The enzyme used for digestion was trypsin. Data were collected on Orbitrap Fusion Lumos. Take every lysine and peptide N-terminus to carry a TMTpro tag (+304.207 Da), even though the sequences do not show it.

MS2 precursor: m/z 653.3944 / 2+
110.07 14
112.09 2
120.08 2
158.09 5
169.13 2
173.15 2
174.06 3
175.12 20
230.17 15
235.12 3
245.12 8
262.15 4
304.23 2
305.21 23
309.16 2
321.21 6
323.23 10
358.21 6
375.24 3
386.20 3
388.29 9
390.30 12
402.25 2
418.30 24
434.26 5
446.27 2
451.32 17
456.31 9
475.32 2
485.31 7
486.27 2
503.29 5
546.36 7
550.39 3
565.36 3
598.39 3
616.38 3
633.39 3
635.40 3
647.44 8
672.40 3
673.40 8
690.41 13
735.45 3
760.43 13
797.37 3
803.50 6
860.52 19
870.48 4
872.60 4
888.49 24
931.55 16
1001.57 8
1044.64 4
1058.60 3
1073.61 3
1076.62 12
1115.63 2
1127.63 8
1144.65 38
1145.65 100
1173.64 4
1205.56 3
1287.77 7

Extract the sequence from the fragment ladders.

At charge 2+, a precursor m/z of 653.3944 gives a neutral mass of 1304.774 Da.

The y ladder begins at 19.018 (water plus a proton) and is read from the C-terminus:
y1 175.12: +156.10 = R
y2 262.15: +87.03 = S
y3 375.24: +113.09 = L/I
y4 446.27: +71.03 = A
y5 503.29: +57.02 = G
y6 616.38: +113.09 = L/I
y7 673.40: +57.02 = G
y8 760.43: +87.03 = S
y9 888.49: +128.06 = Q
Delta (MH+ - last y): 417.29 = L/I with the terminal +304.21

The b series goes from the N-terminus, and its starting value is a proton (1.007):
b1 418.30: +417.29 = L/I with the terminal +304.21
b2 546.36: +128.06 = Q
b3 633.39: +87.03 = S
b4 690.41: +57.02 = G
b5 803.50: +113.09 = L/I
b6 860.52: +57.02 = G
b7 931.55: +71.03 = A
b8 1044.64: +113.09 = L/I
Between the last b ion and the whole peptide (MH+ - H2O): 243.13 = possibly R + S (order not shown)

For the matched peptide, IQSGLGALSR, the calculated mass is 1304.774 Da. The steps do not tell L from I, so the letters chosen there are not shown by the ladders.

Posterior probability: 99%
Explained peaks: immonium R-NH3 (112.09) | y1-NH3 (158.09) | y1 (175.12) | y2-NH3 (245.12) | y2 (262.15) | intact tag (305.21) | y3-NH3 (358.21) | y3 (375.24) | int QSGL (386.20) | a1 (390.30) | b1 (418.30) | y4 (446.27) | y5-NH3 (486.27) | y5 (503.29) | b2 (546.36) | y6 (616.38) | b3 (633.39) | b4-H2O (672.40) | y7 (673.40) | b4 (690.41) | y8 (760.43) | b5 (803.50) | b6 (860.52) | y9-H2O (870.48) | y9 (888.49) | b7 (931.55) | b8 (1044.64)